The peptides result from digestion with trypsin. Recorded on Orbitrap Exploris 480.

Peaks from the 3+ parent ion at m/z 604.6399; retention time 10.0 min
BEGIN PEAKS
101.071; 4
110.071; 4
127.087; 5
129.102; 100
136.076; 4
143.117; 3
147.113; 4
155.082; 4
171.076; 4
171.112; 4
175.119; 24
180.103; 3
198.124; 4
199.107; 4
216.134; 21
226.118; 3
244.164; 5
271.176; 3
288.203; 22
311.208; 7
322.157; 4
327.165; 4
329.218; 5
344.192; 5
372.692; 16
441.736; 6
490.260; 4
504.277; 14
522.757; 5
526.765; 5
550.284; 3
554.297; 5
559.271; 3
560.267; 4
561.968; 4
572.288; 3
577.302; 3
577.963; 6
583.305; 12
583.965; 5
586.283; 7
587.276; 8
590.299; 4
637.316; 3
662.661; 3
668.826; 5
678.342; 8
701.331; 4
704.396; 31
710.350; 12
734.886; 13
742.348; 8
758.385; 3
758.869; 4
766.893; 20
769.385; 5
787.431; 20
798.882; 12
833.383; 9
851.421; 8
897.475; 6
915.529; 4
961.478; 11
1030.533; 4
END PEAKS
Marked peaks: 175.119 y1, 288.203 y2, 504.277 y4, 704.396 y6, 851.421 y7, 490.260 y8^2, 668.826 y11^2, 742.348 y12^2, 798.882 y13^2, 216.134 b2, 329.218 b3, 590.299 b5, 833.383 b7, 961.478 b8, 271.176 y2-17, 344.192 y6-17^2, 787.431 y7-64, 915.529 y8-64, 710.350 y12-64^2, 766.893 y13-64^2, 198.124 b2-18, 199.107 b2-17, 311.208 b3-18, 572.288 b5-18, 701.331 b6-17, 769.385 b7-64, 897.475 b8-64, 583.305 precursor-64^3, 101.071 imm. Q
First choice: SKLM(+15.99)NQDKM(+15.99)VTSELR, 0.99
Elemental formula: C73H130N22O27S2; Observed mass: 1810.898 Da